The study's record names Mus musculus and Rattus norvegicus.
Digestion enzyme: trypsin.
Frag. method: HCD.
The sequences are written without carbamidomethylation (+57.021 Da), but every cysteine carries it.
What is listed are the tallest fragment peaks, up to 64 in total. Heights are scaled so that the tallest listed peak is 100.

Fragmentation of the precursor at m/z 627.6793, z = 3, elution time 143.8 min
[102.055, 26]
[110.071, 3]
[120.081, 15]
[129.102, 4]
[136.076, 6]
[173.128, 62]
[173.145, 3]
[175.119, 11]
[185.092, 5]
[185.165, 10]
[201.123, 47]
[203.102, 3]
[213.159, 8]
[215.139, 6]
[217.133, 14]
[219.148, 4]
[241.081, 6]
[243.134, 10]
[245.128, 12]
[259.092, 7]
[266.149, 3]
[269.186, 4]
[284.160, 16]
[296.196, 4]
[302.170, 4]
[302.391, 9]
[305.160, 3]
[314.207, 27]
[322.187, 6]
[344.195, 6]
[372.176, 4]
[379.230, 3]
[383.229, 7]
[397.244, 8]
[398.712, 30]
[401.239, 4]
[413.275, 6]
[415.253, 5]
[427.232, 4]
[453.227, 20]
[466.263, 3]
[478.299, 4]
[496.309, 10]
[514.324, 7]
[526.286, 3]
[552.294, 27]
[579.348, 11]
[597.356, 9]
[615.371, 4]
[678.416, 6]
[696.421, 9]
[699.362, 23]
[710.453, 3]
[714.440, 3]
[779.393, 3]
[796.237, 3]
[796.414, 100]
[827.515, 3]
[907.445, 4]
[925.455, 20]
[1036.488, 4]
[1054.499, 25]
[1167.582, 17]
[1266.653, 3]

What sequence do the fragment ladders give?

With a charge of 3+, the precursor at m/z 627.6793 amounts to 1880.016 Da as a neutral molecule.

Reading the y ions from the C-terminus, with water plus a proton (19.018) as the start:
y1 175.119: +156.101 = R
y2 322.187: +147.068 = F
y3 453.227: +131.040 = M
y4 552.294: +99.067 = V
y5 699.362: +147.068 = F
y6 796.414: +97.052 = P
y7 925.455: +129.041 = E
y8 1054.499: +129.044 = E
y9 1167.582: +113.083 = L/I
y10 1266.653: +99.071 = V
Gap between the last y ion and the whole peptide (MH+): 614.37 = a stretch that the mass alone does not identify

From a start of one proton (1.007), the b ions read from the N-terminal end:
b2 201.123: +200.116 = tentatively L/I + S, or T + V, order unknown
b3 314.207: +113.084 = L/I
b4 413.275: +99.068 = V
b5 514.324: +101.049 = T
b6 615.371: +101.047 = T
b7 714.440: +99.069 = V
b8 827.515: +113.075 = L/I

Partial sequence: (200.116 Da)LVTTVLEEPFVMFR. Each L may be isoleucine.

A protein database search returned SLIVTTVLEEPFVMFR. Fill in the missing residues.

Gap 200.116 -> SL (200.116)
The whole peptide comes to 1880.012 Da, against 1880.016 measured.

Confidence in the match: confident
Fragment ions: y1 at 175.119, y2 at 322.187, y3 at 453.227, y4 at 552.294, y5 at 699.362, y6 at 796.414, y6 2+ at 398.712, y7 at 925.455, y8 at 1054.499, y9 at 1167.582, y10 at 1266.653, b2 at 201.123, b3 at 314.207, b4 at 413.275, b5 at 514.324, b6 at 615.371, b7 at 714.440, b8 at 827.515, y2-NH3 at 305.160, y6-NH3 at 779.393, y7-H2O at 907.445, y8-H2O at 1036.488, b3-H2O at 296.196, b5-H2O at 496.309, b6-H2O at 597.356, b7-H2O at 696.421, a2 at 173.128, internal TT-H2O at 185.092, internal IV-CO at 185.165, internal TT at 203.102, internal IV at 213.159, internal LE-CO at 215.139, internal PF-CO at 217.133, internal EE-H2O at 241.081, internal LE at 243.134, internal PF at 245.128, internal EE at 259.092, internal VTT-H2O at 284.160, internal VTT at 302.170, internal PFV at 344.195, internal LEE at 372.176, internal VTTV at 401.239, internal IVTT at 415.253, immonium E at 102.055, immonium F at 120.081